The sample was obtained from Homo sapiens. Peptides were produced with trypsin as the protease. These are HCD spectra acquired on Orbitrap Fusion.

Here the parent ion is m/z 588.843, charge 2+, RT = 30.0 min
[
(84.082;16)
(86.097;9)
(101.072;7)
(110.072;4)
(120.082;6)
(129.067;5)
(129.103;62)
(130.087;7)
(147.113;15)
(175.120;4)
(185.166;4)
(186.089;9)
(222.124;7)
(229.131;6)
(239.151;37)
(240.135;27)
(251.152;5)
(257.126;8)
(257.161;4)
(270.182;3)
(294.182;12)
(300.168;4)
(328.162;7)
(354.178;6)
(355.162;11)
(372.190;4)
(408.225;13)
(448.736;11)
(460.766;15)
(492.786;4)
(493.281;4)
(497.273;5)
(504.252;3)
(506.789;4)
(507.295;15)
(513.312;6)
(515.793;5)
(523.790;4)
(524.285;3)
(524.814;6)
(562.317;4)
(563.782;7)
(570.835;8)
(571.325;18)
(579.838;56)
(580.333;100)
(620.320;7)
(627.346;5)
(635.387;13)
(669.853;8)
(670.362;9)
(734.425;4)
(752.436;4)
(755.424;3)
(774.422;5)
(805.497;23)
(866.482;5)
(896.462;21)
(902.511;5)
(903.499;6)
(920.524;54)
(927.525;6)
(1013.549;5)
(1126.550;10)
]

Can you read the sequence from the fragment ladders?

Precursor m/z 588.843 at 2+ works out to 1175.671 Da neutral mass.

y series from the C-terminal end, starting value H2O + H+ (19.018):
y1 147.113: +128.095 = K
y2 294.182: +147.069 = F
y3 408.225: +114.043 = N
y4 507.295: +99.070 = V
y5 635.387: +128.092 = K
y7 805.497: +170.110 = a gap that fits A + V, or G + L/I (order open)
y8 920.524: +115.027 = tentatively D
Taking the last y ion from MH+ leaves 256.15 = a gap that fits K + Q (order open)

From the N-terminus, the b series, with one proton (1.007) as its origin:
b2 257.161: +256.154 = a gap that fits K + Q (order open)
b3 372.190: +115.029 = tentatively D

The steps fix (256.154 Da)(115.029 Da)(170.110 Da)KVNFK, where a mass stands for residues that they leave open.

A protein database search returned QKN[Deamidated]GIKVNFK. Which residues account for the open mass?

Gap 256.154 -> QK (256.154)
Gap 115.029 -> N[Deamidated] (115.027)
Gap 170.110 -> GI (170.106)
Its calculated mass is 1175.666 Da, and the precursor gives 1175.671.

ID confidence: 99%
Peak labels: 580.333 = precursor-NH3++ | 129.103 = y1-H2O | 579.838 = precursor-H2O++ | 920.524 = y8 | 239.151 = b2-H2O | 240.135 = b2-NH3 | 805.497 = y7 | 84.082 = K-NH3 immonium | 507.295 = y4 | 147.113 = y1 | 460.766 = y8++ | 408.225 = y3 | 635.387 = y5 | 294.182 = y2 | 355.162 = b3-NH3 | 86.097 = L/I immonium | 130.087 = y1-NH3 | 101.072 = a1 | 354.178 = b3-H2O | 524.814 = y9++ | 903.499 = y8-NH3 | 120.082 = F immonium | 1013.549 = b9-NH3 | 515.793 = b9++ | 866.482 = b8-NH3 | 506.789 = b9-H2O++ | 257.161 = b2 | 372.190 = b3 | 752.436 = b7-NH3 | 524.285 = b5-H2O